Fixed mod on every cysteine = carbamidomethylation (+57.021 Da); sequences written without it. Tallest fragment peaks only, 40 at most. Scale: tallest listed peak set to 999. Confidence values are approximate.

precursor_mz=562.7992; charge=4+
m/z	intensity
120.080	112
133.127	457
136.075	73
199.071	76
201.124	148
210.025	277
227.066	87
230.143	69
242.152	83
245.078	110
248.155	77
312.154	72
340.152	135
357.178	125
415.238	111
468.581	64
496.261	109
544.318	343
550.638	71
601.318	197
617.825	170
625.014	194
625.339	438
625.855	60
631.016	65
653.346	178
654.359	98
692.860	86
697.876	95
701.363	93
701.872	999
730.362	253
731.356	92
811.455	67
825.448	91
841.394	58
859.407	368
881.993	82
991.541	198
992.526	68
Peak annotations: immonium Y 136.075 | b2-H2O 227.066 | internal-LQ 242.152 | b2 245.078 | internal-DK(+4) 248.155 | b3-H2O 340.152 | y5-NH3^2 357.178 | y3 415.238 | y7^2 496.261 | y14^3 550.638 | y4 601.318 | y10^2 617.825 | y16^3 631.016 | y11^2 653.346 | y12-H2O^2 692.860 | y12^2 701.872 | y5 730.362 | y14^2 825.448 | y6-H2O 841.394 | y6 859.407 | y15^2 881.993 | y7 991.541
Best hit: EDLQLDK(+4)PASGVK(+4)EEWYAR(+6)
Match probability: 99%
Other possibilities: nothing close
Molecular formula: C93[13C]6H144[2H]8N26O33; Mass error: -1.8 ppm; Bonds covered: 12 of 18; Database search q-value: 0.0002; Species: Homo sapiens; Measured neutral mass: 2247.168 Da; Order not fixed by the main ion series: E1-D2, D6-K7, S10-V12, Y17-R19

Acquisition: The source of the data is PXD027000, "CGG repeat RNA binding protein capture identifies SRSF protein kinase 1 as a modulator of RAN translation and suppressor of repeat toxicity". Material from Homo sapiens was analysed. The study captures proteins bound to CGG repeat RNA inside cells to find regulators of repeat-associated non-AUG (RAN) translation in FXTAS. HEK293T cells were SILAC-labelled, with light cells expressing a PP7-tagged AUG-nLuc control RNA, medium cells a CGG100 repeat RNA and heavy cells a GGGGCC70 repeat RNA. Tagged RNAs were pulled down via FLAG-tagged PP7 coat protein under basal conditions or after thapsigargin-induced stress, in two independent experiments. Experimental condition: strain: HEK293T; material: cells; extract: FLAG pull-down of PP7-tagged RNA. The sample was digested using trypsin. Acquisition: HCD on Orbitrap Fusion.